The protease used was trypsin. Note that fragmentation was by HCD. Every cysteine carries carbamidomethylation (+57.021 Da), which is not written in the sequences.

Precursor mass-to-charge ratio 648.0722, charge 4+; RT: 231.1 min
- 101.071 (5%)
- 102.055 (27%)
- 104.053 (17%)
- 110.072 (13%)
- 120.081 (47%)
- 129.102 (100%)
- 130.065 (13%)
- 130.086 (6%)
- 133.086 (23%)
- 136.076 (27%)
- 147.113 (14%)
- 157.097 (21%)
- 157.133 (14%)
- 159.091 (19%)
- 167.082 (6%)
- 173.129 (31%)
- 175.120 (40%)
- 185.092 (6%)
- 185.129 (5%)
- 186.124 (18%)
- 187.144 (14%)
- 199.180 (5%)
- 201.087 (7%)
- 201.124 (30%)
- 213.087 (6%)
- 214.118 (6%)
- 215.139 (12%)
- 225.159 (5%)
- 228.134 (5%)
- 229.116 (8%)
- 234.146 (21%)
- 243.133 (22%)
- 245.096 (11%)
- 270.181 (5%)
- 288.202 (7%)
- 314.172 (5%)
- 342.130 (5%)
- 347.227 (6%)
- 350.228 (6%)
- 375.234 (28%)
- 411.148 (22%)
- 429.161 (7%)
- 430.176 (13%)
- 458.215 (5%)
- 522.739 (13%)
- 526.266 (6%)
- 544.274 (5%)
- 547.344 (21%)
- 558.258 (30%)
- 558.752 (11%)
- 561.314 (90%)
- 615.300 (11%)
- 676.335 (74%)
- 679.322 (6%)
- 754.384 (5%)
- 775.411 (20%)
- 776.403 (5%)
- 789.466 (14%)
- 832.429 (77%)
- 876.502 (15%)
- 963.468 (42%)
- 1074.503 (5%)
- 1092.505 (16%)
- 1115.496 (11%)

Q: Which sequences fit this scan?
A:
- GVIPM(ox)NAKDLEEALEMGVDWSLR | 0.99

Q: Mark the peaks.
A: a2 = 129.102, y4 = 561.314, y7 = 832.429, y5 = 676.335, y8 = 963.468, y1 = 175.120, internal SL-28 = 173.129, internal SL = 201.124, y3 = 375.234, imm. E = 102.055, internal LE = 243.133, b2 = 157.097, y6 = 775.411, imm. W = 159.091, imm. M = 104.053, y9 = 1092.505, internal AL-28 = 157.133, internal PM(ox)NA = 430.176, internal LE-28 = 215.139, internal PM(ox) = 245.096, internal DL = 229.116, y2 = 288.202, internal EA = 201.087, internal AL = 185.129, y9-18 = 1074.503, internal EAL = 314.172, b3 = 270.181

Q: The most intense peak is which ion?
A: The signal at m/z 129.102 corresponds to a2, namely the first 2 residues (GV), charge 1+, minus CO.

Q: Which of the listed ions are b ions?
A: b2 and b3.